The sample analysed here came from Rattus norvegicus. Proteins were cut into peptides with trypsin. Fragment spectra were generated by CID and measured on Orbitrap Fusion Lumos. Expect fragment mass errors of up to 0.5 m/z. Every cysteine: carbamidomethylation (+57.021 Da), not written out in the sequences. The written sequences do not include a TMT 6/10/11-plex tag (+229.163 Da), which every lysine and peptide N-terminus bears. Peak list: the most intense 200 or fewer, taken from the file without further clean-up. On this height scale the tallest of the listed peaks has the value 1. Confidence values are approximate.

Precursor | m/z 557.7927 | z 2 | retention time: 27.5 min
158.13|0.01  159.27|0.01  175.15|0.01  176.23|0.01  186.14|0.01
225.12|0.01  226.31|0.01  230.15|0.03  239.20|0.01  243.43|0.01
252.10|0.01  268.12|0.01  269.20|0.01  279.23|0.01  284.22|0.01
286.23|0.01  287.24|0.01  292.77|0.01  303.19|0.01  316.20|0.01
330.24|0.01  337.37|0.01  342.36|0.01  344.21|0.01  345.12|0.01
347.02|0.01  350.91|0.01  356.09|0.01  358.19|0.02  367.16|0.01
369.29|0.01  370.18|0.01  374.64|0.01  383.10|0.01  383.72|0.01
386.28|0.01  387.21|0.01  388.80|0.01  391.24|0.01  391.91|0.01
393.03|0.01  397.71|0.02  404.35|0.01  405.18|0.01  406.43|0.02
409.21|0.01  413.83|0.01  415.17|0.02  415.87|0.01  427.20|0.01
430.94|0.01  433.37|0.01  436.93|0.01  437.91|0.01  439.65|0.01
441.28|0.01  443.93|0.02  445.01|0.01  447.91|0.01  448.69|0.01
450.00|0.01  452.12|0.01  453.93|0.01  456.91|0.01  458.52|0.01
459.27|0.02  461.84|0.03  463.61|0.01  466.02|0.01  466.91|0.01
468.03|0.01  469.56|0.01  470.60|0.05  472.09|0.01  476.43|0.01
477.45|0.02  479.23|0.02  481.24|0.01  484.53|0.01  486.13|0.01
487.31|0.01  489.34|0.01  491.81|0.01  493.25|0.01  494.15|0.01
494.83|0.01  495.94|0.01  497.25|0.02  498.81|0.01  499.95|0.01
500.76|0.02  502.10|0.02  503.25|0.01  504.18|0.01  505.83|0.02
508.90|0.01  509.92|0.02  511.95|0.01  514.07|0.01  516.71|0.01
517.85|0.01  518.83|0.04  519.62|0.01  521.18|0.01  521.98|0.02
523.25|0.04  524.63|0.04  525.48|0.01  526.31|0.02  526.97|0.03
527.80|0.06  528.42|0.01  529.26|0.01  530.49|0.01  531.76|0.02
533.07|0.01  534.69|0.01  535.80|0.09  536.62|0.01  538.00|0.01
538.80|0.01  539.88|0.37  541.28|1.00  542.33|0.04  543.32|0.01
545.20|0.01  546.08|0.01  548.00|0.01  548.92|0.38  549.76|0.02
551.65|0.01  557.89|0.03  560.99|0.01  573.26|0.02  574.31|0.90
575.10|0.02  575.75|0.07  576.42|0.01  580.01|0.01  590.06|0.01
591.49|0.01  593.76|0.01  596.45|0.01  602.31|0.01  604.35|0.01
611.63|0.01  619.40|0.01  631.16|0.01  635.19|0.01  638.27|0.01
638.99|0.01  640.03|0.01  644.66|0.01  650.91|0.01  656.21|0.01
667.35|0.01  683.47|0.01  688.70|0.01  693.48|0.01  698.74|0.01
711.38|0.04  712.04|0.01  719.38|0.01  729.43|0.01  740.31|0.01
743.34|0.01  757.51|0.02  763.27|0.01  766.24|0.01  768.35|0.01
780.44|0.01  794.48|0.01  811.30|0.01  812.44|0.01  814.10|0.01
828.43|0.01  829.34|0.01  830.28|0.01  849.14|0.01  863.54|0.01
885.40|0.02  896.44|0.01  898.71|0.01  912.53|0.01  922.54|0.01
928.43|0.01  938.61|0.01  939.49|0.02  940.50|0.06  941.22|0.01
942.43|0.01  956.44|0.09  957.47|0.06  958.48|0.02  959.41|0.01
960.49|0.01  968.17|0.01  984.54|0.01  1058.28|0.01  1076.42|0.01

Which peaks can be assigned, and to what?
541.28: y4, 459.27: b3 +GAT, 574.31: b4 +D, 711.38: b5 +H, 940.50: b7 +TQ, 523.25: y4-H2O, 548.92: parent-H2O++, 542.33: y4 iso1

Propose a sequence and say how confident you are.
GATDHTQR
Conf.: 99%
Also possible: n/a

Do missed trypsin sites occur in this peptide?
No, none.

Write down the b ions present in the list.
b3, b4, b5 and b7.